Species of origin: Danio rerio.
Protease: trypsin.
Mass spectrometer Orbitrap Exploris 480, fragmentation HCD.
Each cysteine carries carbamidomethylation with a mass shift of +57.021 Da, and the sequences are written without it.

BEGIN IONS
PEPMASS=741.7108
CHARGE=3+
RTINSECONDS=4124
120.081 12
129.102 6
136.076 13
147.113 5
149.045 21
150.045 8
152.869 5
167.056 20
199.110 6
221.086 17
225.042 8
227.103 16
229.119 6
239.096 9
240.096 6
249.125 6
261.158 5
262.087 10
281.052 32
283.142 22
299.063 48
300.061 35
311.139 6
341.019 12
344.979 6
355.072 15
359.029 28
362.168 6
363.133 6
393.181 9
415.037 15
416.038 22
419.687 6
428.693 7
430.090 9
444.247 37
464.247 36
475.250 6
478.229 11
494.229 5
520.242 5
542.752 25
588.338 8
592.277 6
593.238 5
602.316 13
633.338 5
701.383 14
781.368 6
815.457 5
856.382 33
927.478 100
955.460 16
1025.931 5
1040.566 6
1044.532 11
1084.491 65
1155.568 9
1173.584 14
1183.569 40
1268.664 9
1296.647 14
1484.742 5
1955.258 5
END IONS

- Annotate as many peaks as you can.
  147.113 (y1 +K), 444.247 (y4 +PAE), 602.316 (y6 +SA), 701.383 (y7 +V), 927.478 (y9 +PE), 464.247 (y9(2+)), 1040.566 (y10 +I), 1268.664 (y12 +EV), 393.181 (b7(2+)), 856.382 (b8 +A), 428.693 (b8(2+)), 955.460 (b9 +V), 478.229 (b9(2+)), 1084.491 (b10 +E), 542.752 (b10(2+)), 1183.569 (b11 +V), 592.277 (b11(2+)), 1296.647 (b12 +I), 129.102 (y1-18), 494.229 (b4-18), 419.687 (b8-18(2+)), 1155.568 (a11), 199.110 (PE-28 internal), 227.103 (PE internal), 229.119 (VE internal)

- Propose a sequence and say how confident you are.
  RPEEEGSAVEVIPEVSAPAEK, 99%

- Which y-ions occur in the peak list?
  y1, y4, y6, y7, y9, y10 and y12.

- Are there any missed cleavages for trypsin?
  Zero.

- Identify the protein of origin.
  Metadherin a (mtdha, A0A2R8QJH1), residues 473 to 493.

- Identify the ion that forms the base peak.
  m/z 927.478 is identified as y9, representing the last 9 residues (PEVSAPAEK), charge 1+.